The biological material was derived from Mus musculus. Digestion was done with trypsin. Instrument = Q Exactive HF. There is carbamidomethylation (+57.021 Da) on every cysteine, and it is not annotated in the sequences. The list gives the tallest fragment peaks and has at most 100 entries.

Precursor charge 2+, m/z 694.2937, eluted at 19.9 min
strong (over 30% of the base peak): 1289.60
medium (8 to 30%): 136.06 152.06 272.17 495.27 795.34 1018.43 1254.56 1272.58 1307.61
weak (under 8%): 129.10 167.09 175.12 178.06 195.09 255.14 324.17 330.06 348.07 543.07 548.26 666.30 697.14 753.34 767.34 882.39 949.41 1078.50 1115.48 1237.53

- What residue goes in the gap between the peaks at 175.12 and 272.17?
  Difference 97.05, in line with proline (P) (residue mass 97.05).

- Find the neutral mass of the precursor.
  The expression (m/z − 1.00728) × 2 evaluates to 1386.573 Da.

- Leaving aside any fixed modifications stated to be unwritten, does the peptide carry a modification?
  Yes, phosphorylation on S10.

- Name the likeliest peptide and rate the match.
  GHGREEEPGS(+79.97)PR [99%]

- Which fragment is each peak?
  b10-H3PO4 = 1018.43, y2 = 272.17, b7 = 795.34, y5-H3PO4 = 495.27, y1 = 175.12, b2 = 195.09, b6 = 666.30, a7 = 767.34, y8-H3PO4 = 882.39, b11-H3PO4 = 1115.48, y10-H3PO4++ = 548.26, y2-NH3 = 255.14, a2 = 167.09, b9 = 949.41